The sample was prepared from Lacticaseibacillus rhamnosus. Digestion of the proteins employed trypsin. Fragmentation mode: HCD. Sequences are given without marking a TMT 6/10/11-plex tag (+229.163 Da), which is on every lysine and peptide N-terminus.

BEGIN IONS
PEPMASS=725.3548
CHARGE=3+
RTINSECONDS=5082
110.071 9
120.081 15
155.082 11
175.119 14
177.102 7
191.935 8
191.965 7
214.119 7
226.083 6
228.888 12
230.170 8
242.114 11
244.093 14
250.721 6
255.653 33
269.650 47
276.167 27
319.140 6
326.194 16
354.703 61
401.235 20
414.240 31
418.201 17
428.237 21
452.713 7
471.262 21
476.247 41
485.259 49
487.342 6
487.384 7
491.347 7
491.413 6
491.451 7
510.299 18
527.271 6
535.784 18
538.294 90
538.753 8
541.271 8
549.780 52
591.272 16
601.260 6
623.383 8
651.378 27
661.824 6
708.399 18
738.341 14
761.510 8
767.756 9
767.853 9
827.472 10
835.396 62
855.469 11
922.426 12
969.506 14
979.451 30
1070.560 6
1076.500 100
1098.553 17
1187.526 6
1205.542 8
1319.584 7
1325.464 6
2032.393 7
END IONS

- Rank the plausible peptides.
  NGHIGFNEPGSPFDAETR
Match probability: 0.99

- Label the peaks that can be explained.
  175.119 y1 | 276.167 y2 | 476.247 y4 | 591.272 y5 | 738.341 y6 | 835.396 y7 | 418.201 y7++ | 922.426 y8 | 979.451 y9 | 1076.500 y10 | 538.753 y10++ | 1205.542 y11 | 1319.584 y12 | 401.235 b2 | 538.294 b3 | 269.650 b3++ | 651.378 b4 | 326.194 b4++ | 708.399 b5 | 354.703 b5++ | 855.469 b6 | 428.237 b6++ | 969.506 b7 | 485.259 b7++ | 1098.553 b8 | 549.780 b8++ | 452.713 y8-H2O++ | 1187.526 y11-H2O | 541.271 b8-NH3++ | 661.824 b11-NH3++ | 510.299 a3 | 623.383 a4 | 827.472 a6 | 1070.560 a8 | 155.082 internal-PG | 226.083 internal-NE-H2O | 242.114 internal-PGS | 244.093 internal-NE | 319.140 internal-GFN | 601.260 internal-PGSPFD | 110.071 immonium H | 120.081 immonium F | 230.170 tag ion

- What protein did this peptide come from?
  Glucosamine-6-phosphate deaminase (nagB, A0AAQ2N107), residues 128 to 145.

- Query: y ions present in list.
  y1, y2, y4, y5, y6, y7, y8, y9, y10, y11 and y12.

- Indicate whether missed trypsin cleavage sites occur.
  No site was missed.